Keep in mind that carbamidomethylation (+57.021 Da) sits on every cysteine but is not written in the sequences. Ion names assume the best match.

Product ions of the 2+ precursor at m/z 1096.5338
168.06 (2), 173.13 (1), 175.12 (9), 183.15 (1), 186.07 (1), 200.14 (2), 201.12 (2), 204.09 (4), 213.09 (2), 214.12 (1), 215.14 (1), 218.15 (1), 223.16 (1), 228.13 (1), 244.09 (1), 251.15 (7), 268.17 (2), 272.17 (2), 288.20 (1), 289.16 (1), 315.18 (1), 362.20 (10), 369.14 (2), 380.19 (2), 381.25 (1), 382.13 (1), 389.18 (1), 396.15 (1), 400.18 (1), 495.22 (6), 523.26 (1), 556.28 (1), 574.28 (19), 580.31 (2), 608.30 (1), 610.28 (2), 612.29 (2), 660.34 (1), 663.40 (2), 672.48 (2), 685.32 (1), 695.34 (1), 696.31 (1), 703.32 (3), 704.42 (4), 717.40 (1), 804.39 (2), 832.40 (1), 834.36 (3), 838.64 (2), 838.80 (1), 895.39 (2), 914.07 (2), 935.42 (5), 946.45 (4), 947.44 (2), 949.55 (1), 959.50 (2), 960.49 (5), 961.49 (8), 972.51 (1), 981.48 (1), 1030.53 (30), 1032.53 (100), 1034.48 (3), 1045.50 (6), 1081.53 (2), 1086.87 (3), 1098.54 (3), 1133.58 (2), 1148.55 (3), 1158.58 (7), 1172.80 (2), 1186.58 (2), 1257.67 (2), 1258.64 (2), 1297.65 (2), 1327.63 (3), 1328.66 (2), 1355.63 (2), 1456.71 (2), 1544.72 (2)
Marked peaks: 218.15: y2 | 362.20: y4 | 574.28: y6 | 703.32: y7 | 834.36: y8 | 935.42: y9 | 1034.48: y10 | 251.15: b2 | 380.19: b3 | 495.22: b4 | 608.30: b5 | 695.34: b6 | 832.40: b7 | 946.45: b8 | 1045.50: b9 | 1158.58: b10 | 1257.67: b11 | 200.14: y2-H2O | 201.12: y2-NH3 | 556.28: y6-H2O | 685.32: y7-H2O | 223.16: a2 | 580.31: a5
First choice: LHEDLSHNVLVTMEPDSGAK - 0.99
Modified residues: none; Chemical formula: C93H150N26O33S; Calculated mass: 2191.0579 Da; Precursor mass error: -2.2 ppm; Intensity explained: 27%; Bonds covered: 15 of 19; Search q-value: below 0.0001; Residues the ladder does not order: L1-H2, P15-D16, S17-G18, A19-K20

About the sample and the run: This sample is of Schistosoma mansoni origin. The proteins were cleaved with trypsin.